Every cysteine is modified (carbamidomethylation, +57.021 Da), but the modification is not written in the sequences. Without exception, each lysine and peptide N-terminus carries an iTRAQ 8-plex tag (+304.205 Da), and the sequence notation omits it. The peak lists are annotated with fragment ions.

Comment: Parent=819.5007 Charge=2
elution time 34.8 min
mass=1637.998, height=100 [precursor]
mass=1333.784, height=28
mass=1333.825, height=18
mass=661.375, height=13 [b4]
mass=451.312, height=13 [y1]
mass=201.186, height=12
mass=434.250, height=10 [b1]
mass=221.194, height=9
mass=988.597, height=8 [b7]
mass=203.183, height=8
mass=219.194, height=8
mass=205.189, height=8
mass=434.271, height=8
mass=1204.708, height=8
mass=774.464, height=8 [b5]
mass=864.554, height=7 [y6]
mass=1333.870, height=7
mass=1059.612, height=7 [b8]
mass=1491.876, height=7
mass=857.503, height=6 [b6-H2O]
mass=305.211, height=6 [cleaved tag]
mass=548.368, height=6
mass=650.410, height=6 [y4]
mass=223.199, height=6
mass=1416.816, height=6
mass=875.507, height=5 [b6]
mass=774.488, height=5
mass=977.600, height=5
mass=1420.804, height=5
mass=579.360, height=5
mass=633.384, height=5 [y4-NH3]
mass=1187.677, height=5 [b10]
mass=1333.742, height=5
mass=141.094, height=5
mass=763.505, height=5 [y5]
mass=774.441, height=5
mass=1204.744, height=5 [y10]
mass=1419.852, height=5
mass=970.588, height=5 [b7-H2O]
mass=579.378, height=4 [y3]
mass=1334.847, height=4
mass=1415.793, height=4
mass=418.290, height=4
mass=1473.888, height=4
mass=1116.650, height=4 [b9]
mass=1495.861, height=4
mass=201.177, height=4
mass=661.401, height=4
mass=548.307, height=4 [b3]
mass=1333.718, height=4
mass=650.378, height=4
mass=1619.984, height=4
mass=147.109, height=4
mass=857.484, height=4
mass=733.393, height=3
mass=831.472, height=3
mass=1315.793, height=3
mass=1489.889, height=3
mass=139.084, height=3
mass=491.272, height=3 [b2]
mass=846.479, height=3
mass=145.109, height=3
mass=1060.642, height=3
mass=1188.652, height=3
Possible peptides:
  EGGLLTLAGAK: 99%
Modified residues: only the fixed ones; Calculated monoisotopic mass: 1636.9973 Da; Precursor mass error: -6.4 ppm; Share of listed intensity explained: 48%; Cleavages seen: 10 of 10; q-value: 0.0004; Protein's organism: Felis catus

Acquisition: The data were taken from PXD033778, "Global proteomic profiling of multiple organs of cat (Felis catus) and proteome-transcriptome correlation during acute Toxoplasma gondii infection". The sample was sourced from Felis catus. The proteins had been digested by trypsin. The instrument used was TripleTOF 5600.